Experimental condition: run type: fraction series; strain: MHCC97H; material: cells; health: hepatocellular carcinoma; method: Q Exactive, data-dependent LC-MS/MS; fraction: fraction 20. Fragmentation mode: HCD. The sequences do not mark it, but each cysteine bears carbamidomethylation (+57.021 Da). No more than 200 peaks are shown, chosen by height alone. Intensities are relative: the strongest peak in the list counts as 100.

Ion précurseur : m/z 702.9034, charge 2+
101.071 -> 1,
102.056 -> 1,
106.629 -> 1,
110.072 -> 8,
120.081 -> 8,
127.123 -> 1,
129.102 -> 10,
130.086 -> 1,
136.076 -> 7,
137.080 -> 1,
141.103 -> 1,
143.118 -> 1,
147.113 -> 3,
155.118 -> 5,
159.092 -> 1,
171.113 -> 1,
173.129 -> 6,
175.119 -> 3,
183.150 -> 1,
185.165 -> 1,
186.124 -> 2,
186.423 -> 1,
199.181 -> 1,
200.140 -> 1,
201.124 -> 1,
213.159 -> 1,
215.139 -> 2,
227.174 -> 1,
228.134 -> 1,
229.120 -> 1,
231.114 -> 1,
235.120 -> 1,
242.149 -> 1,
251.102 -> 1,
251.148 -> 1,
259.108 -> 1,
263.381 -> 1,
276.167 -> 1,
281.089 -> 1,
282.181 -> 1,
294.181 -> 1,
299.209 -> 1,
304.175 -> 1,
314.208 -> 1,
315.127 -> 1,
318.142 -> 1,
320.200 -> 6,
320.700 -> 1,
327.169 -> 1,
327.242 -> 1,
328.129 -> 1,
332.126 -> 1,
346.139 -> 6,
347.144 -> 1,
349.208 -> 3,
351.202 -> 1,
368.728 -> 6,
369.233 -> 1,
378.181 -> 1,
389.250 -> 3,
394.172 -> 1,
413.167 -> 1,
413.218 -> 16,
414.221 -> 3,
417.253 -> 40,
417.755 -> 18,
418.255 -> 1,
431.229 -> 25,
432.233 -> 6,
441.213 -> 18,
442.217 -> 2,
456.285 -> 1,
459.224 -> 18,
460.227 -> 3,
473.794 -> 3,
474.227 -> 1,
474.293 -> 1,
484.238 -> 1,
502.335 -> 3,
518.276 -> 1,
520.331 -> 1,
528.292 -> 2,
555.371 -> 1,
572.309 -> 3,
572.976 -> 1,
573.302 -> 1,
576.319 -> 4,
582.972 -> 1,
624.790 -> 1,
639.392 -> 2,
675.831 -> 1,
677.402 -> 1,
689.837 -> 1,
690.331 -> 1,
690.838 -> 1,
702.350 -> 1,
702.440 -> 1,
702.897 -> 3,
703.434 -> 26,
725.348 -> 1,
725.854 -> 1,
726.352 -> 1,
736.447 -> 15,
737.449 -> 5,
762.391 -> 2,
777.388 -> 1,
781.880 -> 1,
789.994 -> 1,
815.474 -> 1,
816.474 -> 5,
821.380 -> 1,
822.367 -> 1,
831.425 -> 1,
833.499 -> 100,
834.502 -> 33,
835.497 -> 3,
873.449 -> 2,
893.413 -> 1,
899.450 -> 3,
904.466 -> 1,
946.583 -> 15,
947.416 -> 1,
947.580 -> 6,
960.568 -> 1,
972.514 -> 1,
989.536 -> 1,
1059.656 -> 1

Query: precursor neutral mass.
1403.792 Da [(m/z − 1.00728) × 2].

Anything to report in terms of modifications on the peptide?
Yes. Mods: cyclisation to pyroglutamate on the N-terminus.

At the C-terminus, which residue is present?
R (arginine).

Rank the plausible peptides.
[Gln->pyro-Glu]-QFSILPPHILTR
Confidence: confident

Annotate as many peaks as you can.
imm. Q (101.071), imm. H (110.072), imm. F (120.081), SI-CO internal (173.129), y1 (175.119), IL-CO internal (199.181), SI internal (201.124), LT internal (215.139), IL internal (227.174), a2 (231.114), PH internal (235.120), HI internal (251.148), b2 (259.108), y2 (276.167), SIL internal (314.208), a3 (318.142), b3-H2O (328.129), b3 (346.139), b3 isotope (347.144), y6 2+ (368.728), y6 2+ isotope (369.233), y3 (389.250), y7 2+ (417.253), y7 2+ isotope (417.755), y7 2+ 2nd isotope (418.255), a4 (431.229), a4 isotope (432.233), b4-H2O (441.213), b4-H2O isotope (442.217), b4 (459.224), b4 isotope (460.227), y8 2+ (473.794), y8 2+ isotope (474.293), y4 (502.335), b5 (572.309), y5 (639.392), y6 (736.447), y6 isotope (737.449), y7-NH3 (816.474), y7 (833.499), y7 isotope (834.502), y8 (946.583), y8 isotope (947.580)

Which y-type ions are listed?
y1, y2, y3, y4, y5, y6, y7 and y8.

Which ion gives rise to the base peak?
m/z 833.499, ion y7, the last 7 residues (PPHILTR), charge 1+.

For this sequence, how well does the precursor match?
Error in ppm: -0.2 (calculated m/z 702.9035).

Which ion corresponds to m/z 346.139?
The m/z 346.139 peak is b3, meaning the first 3 residues (QFS), charge 1+.